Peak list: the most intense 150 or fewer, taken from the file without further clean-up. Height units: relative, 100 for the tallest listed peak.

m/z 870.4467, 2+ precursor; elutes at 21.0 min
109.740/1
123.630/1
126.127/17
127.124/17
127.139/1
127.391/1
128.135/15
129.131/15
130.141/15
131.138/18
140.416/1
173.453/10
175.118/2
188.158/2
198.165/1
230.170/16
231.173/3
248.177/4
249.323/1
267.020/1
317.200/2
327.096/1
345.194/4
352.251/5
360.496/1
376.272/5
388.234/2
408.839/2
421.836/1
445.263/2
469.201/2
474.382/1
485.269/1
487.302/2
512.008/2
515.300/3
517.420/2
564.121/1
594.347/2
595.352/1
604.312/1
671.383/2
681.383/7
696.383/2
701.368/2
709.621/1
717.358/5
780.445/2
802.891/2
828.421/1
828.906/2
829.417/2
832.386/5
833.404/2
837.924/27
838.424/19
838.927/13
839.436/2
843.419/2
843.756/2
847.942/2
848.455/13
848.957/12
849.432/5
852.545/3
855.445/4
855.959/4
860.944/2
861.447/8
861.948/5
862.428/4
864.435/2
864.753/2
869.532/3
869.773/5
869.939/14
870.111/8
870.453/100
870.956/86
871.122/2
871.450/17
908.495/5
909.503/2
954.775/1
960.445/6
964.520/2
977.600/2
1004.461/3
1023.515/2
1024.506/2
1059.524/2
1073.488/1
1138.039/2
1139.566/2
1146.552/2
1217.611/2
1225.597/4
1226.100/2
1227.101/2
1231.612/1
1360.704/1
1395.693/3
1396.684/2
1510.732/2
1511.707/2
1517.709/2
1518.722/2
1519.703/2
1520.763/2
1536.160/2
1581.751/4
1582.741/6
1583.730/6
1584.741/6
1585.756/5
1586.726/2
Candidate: [+229.1629]-DGLSDDQVSSMK[+229.1629]
Est. probability: 99%
Modified residues: a TMT 6/10/11-plex tag on the N-terminus and a TMT 6/10/11-plex tag on K12; Monoisotopic mass: 1738.8813 Da; Precursor error: -1.4 ppm; Measured neutral mass: 1738.879 Da
Peak annotations:
126.127: tag reporter
127.124: tag reporter
127.139: tag reporter
128.135: tag reporter
129.131: tag reporter
130.141: tag reporter
131.138: tag reporter
230.170: whole tag
231.173: whole tag+i
317.200: a1
345.194: b1
376.272: y1
487.302: a3
515.300: b3
594.347: y3
595.352: y3+i
681.383: y4
717.358: b5
780.445: y5
832.386: b6
861.447: p-H2O^2
861.948: p-H2O^2+i
908.495: y6
909.503: y6+i
960.445: b7
1023.515: y7
1059.524: b8
1146.552: b9
1225.597: y9
1395.693: y11

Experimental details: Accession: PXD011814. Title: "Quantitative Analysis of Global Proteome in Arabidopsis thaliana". The sample originates from Arabidopsis thaliana. The sample: material: seedling. The protease used was trypsin. Peptides were fragmented with HCD and the spectra were recorded on Q Exactive.